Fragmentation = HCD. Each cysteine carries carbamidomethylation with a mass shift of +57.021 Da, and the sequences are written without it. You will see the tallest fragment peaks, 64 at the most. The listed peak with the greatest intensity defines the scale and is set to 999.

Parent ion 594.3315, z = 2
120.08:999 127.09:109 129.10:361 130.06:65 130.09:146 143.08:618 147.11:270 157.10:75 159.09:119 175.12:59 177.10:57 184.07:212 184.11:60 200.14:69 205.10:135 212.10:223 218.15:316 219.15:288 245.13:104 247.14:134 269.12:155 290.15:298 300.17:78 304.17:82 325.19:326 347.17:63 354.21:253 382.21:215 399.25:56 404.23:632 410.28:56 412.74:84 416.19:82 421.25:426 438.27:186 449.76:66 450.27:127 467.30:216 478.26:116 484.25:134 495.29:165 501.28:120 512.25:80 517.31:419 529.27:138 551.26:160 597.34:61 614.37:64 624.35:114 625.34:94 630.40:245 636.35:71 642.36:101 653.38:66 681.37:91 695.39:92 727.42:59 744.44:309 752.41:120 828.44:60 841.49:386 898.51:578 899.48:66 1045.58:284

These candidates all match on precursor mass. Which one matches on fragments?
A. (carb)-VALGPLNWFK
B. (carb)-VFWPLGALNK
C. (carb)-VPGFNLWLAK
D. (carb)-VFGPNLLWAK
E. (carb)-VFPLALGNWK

D, which is (carb)-VFGPNLLWAK.

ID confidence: 99%
Fragment annotation: imm. F = 120.08; y1-H2O+ = 129.10; y1-NH3+ = 130.09; b1+ = 143.08; y1+ = 147.11; imm. W = 159.09; internal FG-CO = 177.10; internal PN-CO = 184.11; y2-H2O+ = 200.14; internal FG = 205.10; internal PN = 212.10; y2+ = 218.15; internal GPN = 269.12; b2+ = 290.15; internal LW = 300.17; internal PNL = 325.19; b3+ = 347.17; internal GPNL = 382.21; y3+ = 404.23; y7-NH3++ = 412.74; internal FGPN = 416.19; y7++ = 421.25; internal PNLL = 438.27; y8++ = 449.76; y4+ = 517.31; internal PNLLW = 624.35; y5+ = 630.40; internal PNLLWA = 695.39; y6+ = 744.44; y7+ = 841.49; y8+ = 898.51; y9+ = 1045.58